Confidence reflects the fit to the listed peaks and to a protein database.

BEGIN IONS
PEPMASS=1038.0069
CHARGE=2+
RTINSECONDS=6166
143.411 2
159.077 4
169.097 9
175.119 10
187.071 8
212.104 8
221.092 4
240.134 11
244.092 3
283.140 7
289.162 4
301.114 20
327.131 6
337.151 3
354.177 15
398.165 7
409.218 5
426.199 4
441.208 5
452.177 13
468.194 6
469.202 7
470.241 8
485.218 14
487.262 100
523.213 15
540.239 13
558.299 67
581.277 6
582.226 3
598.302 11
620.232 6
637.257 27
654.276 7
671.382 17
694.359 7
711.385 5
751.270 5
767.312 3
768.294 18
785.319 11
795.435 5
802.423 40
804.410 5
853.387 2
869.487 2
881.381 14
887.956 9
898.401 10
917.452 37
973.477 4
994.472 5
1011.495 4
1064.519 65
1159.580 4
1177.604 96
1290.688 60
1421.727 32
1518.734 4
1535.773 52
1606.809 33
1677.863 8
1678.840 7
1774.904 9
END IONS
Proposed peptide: GENPAANMILFDMIAPTNR
Confidence: 99%
Runners-up: n/a
Modifications: none
Formula: C89H143N25O28S2
Bond coverage: 16 of 18
Protein: L-asparagine ABC transporter membrane protein / L-glutamine ABC transporter membrane protein / L-glutamate ABC transporter membrane protein / L-aspartate ABC transporter membrane protein (Pden_0794, A1B062)
Residues: 163-181
Neutral mass: 2073.999 Da
Fragment assignments: y1 at 175.119; y2 at 289.162; y4 at 487.262; y5 at 558.299; y6 at 671.382; y7 at 802.423; y8 at 917.452; y9 at 1064.519; y10 at 1177.604; y11 at 1290.688; y12 at 1421.727; y13 at 1535.773; y14 at 1606.809; y16 at 1774.904; y16 2+ at 887.956; b2 at 187.071; b3 at 301.114; b4 at 398.165; b5 at 469.202; b6 at 540.239; b8 at 785.319; b9 at 898.401; b10 at 1011.495; y13-NH3 at 1518.734; b5-NH3 at 452.177; b6-NH3 at 523.213; b7-NH3 at 637.257; b8-H2O at 767.312; b8-NH3 at 768.294; b9-NH3 at 881.381; b10-NH3 at 994.472; a2 at 159.077; a5 at 441.208; int(PA) at 169.097; int(NP) at 212.104; int(PAA) at 240.134; int(EN) at 244.092; int(NPA) at 283.140; int(NPAA) at 354.177; int(PAANM) at 485.218; int(PAANMI) at 598.302

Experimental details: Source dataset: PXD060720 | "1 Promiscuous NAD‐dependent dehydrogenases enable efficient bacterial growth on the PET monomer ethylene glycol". Sample origin: Paracoccus denitrificans SD1. Experimental condition: material: cells. Cleavage enzyme: trypsin. Run on Orbitrap Exploris 480, fragmented with HCD.